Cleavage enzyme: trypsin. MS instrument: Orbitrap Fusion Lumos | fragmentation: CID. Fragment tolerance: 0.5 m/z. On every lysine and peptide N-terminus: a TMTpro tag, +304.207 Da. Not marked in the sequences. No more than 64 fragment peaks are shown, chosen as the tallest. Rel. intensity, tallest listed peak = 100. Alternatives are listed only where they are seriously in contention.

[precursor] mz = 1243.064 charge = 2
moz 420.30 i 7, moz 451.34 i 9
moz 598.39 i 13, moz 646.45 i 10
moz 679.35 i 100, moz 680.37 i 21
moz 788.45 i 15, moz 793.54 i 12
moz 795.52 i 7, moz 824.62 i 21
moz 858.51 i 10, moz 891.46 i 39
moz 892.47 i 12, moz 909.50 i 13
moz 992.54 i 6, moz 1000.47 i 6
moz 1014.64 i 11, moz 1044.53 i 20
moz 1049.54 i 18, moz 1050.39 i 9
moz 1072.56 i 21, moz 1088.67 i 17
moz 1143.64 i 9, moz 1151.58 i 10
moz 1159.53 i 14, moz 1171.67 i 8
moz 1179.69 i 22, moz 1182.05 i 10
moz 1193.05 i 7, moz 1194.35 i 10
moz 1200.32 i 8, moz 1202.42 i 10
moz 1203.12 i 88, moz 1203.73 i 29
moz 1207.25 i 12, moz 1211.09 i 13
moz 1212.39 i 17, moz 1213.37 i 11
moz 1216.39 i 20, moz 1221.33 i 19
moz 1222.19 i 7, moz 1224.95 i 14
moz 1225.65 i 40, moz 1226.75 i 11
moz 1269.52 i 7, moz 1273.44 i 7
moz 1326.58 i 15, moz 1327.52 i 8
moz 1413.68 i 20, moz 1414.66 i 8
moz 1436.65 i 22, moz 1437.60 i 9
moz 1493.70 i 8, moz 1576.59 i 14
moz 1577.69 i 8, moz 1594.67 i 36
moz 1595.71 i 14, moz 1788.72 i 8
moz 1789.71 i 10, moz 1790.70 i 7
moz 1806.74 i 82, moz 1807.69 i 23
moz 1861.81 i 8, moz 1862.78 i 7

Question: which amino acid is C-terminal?
Residue: arginine (R).

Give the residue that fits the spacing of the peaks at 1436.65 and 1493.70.
The gap amounts to 57.05; the matching residue is glycine (G) at residue mass 57.02.

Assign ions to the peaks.
y7 (679.35), y7 M+1 (680.37), b5 (795.52), y9 (891.46), b6 (909.50), y10 (992.54), a7 (1044.53), y11 (1049.54), y11 M+1 (1050.39), b7 (1072.56), b8 (1159.53), b9 (1216.39), y13 (1269.52), b10 (1273.44), y14 (1326.58), y14 M+1 (1327.52), y15 (1413.68), y15 M+1 (1414.66), b11 (1436.65), b11 M+1 (1437.60), b12 (1493.70), y16 or b13-H2O (1576.59), b13 (1594.67), b13 M+1 (1595.71), b15-H2O (1788.72), b15 (1806.74), b15 M+1 (1807.69), y19 (1861.81), y19 M+1 (1862.78)

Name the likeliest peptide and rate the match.
1. MGMGNNYSGGYGTPDGLGGYGR, probability 0.99

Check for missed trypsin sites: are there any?
There are none.

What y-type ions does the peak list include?
y7, y9, y10, y11, y13, y14, y15 and y19.